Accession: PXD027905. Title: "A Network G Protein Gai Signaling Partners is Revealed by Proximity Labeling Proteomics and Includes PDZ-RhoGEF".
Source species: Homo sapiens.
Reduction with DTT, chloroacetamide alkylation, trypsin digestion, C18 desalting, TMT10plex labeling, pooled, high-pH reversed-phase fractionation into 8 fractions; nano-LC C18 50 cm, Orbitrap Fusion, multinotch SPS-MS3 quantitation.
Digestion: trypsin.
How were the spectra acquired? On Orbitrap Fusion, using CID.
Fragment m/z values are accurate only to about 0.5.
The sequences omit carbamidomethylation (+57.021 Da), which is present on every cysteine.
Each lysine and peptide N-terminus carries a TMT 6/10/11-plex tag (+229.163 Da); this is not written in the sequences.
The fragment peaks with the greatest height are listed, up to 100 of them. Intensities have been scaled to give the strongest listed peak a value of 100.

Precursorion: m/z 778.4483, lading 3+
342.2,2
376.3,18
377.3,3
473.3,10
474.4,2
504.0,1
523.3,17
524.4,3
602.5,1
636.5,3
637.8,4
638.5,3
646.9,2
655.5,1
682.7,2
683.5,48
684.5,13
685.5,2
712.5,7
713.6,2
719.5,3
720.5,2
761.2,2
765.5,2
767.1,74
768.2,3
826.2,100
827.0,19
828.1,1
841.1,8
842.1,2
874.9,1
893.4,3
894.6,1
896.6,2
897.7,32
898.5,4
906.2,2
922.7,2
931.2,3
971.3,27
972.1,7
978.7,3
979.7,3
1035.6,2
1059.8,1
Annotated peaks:
342.2,y4++
376.3,y1
377.3,y1 13C
473.3,y2
474.4,y2 13C
683.5,y4
684.5,y4 13C
719.5,b11++
765.5,y5-NH3
826.2,b13++
931.2,b15++
978.7,b6
Potential peptides:
1. LFEM[Oxidation]VLGPAAYNVPLPK 0.90
Formula: C105[13C]8H179N21[15N]2O27S | Theoretical neutral mass: 2332.3271 Da | Mass error: -1.7 ppm | Intensity explained: 46% | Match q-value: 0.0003 | Precursor neutral mass: 2332.323 Da | Stretches of unproven order: L1-L6, G7-Y11, N12-V13, P14-L15